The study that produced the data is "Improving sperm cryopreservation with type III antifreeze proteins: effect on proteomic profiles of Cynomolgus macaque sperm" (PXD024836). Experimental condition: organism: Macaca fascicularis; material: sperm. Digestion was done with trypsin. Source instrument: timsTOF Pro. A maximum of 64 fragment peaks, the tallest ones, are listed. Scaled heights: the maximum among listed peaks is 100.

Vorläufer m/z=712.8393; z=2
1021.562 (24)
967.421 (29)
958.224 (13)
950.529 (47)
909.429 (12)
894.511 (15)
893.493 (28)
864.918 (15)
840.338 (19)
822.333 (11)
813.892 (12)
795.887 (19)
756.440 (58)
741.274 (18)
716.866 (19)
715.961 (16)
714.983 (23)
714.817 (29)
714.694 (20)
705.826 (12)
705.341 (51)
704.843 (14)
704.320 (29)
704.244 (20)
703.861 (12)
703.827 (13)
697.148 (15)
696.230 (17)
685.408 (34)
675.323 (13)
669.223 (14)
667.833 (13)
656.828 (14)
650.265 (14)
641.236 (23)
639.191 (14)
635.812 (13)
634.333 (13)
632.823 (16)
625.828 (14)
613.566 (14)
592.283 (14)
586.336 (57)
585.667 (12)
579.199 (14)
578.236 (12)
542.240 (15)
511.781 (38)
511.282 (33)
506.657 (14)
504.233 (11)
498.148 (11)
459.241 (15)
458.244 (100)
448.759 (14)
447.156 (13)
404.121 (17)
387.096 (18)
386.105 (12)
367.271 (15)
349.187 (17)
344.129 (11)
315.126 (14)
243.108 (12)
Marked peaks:
- 458.244: y3
- 756.440: y6
- 586.336: y4
- 950.529: y8
- 511.781: y9 2+ isotope
- 685.408: y5
- 511.282: y9 2+
- 967.421: b9
- 704.320: p-NH3 2+
- 893.493: y7
- 1021.562: y9
- 641.236: a6
- 387.096: b3-NH3
- 404.121: b3
- 632.823: y11 2+
- 669.223: b6
- 315.126: internal QDA
- 703.827: p-H2O 2+
- 386.105: b3-H2O
Interpretation: C(cam)QDAGHAVKPWR
Probability: 99%
Modified residues: carbamidomethylation on C1
Theoretical neutral mass: 1423.6779 Da
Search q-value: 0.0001
Measured neutral mass: 1423.664 Da
Cleavage: one end was not made by the enzyme